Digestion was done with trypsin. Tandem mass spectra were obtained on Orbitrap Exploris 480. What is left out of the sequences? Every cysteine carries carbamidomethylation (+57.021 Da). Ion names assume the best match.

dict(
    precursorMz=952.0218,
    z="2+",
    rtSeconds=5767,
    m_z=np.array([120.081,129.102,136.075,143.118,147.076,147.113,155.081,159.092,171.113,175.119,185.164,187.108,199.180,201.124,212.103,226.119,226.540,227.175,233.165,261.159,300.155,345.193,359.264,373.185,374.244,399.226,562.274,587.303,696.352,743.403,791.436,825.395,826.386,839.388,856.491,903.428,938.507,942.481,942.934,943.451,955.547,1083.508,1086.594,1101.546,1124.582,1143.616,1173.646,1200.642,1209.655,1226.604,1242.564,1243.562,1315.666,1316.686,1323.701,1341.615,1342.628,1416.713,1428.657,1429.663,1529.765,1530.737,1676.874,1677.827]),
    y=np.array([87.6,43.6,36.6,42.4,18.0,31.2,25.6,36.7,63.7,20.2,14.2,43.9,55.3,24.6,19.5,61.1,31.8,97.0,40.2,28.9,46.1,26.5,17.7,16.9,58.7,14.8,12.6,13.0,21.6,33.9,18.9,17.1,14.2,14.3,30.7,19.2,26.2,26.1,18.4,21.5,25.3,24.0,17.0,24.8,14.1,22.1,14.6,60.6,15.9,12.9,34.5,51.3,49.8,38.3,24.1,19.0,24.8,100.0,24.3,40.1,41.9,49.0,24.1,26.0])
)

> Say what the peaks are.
[(147.076, "y1"), (587.303, "y5"), (743.403, "y6"), (856.491, "y7"), (955.547, "y8"), (1086.594, "y9"), (1143.616, "y10"), (1200.642, "y11"), (1315.666, "y12"), (1416.713, "y13"), (1676.874, "y15"), (227.175, "b2"), (374.244, "b3"), (199.180, "a2"), (120.081, "immonium F")]

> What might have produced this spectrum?
LIFITDGGMVIRPTLEQ (almost certain)